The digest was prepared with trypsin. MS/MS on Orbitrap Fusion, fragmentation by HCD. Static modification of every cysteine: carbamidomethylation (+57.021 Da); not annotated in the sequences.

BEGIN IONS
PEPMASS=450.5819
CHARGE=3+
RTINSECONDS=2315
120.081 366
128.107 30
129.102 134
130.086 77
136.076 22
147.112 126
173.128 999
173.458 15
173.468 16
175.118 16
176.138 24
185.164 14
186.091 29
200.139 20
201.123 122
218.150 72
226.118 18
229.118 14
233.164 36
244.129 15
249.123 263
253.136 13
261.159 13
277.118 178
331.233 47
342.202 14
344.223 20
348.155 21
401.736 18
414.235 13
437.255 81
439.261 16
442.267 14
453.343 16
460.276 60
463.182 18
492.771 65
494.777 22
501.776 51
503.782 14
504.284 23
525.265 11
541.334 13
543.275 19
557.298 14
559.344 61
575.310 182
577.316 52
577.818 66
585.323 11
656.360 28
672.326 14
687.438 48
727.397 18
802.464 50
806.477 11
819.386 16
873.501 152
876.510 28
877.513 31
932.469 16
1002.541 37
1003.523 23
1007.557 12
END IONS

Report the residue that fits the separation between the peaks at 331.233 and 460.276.
Between the peaks lies a gap of 129.043, matching glutamate (E), for which the residue mass is 129.043.

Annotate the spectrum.
  147.11 y1
  218.15 y2
  331.23 y3
  460.28 y4
  559.34 y5
  687.44 y6
  344.22 y6 2+
  802.46 y7
  401.74 y7 2+
  873.50 y8
  437.26 y8 2+
  1002.54 y9
  501.78 y9 2+
  575.31 y10 2+
  201.12 b2
  129.10 y1-H2O
  130.09 y1-NH3
  200.14 y2-H2O
  442.27 y4-H2O
  541.33 y5-H2O
  492.77 y9-H2O 2+
  173.13 a2
  229.12 int VE
  233.16 int LF-CO
  244.13 int DK
  249.12 int FE-CO
  261.16 int LF
  277.12 int FE
  342.20 int VEL
  348.16 int FEA
  414.24 int ADKV
  463.18 int FEAD
  120.08 immonium F

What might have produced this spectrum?
SLFEADKVELAK, 99%

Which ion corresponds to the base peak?
m/z 173.128 represents a2, namely the first 2 residues (SL), charge 1+, minus CO.

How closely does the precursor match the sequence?
That is an error of 0.0 ppm, since the calculated m/z is 450.5819.